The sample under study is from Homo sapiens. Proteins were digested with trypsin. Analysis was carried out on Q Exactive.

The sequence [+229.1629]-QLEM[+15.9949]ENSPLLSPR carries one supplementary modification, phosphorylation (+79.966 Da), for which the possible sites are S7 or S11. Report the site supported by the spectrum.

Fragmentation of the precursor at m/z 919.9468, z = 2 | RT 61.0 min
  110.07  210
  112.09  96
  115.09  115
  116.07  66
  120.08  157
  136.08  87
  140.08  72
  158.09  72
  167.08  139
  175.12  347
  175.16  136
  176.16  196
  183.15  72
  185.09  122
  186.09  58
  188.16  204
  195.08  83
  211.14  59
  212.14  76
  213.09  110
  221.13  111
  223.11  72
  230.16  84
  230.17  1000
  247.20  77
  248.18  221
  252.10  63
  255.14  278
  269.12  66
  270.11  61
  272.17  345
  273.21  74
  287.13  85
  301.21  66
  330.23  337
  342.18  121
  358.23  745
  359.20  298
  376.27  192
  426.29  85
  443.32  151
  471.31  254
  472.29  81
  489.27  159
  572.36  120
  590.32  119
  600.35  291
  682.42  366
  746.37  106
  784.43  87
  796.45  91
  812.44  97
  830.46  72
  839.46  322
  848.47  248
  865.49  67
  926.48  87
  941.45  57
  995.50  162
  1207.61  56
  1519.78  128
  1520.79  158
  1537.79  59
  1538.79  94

S7 is the site: [+229.1629]-QLEM[+15.9949]ENS[+79.9663]PLLSPR. The modification must be on S7, not on S11, to fit y3 at 359.20, y4 at 472.29 and y6 at 682.42.

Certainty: 0.99
Annotated peaks:
y1 +R: 175.12
y2 +P: 272.17
y3 +S: 359.20
y4 +L: 472.29
y6 +PL: 682.42
b1 +[+229.1629]-Q: 358.23
b2 +L: 471.31
b3 +E: 600.35
y1-NH3: 158.09
y2-NH3: 255.14
y3-NH3: 342.18
y8-H3PO4: 865.49
b5-CH4SO: 812.44
b6-CH4SO: 926.48
a1: 330.23
a2: 443.32
a3: 572.36
R-NH3 immonium: 112.09
cleaved tag: 230.17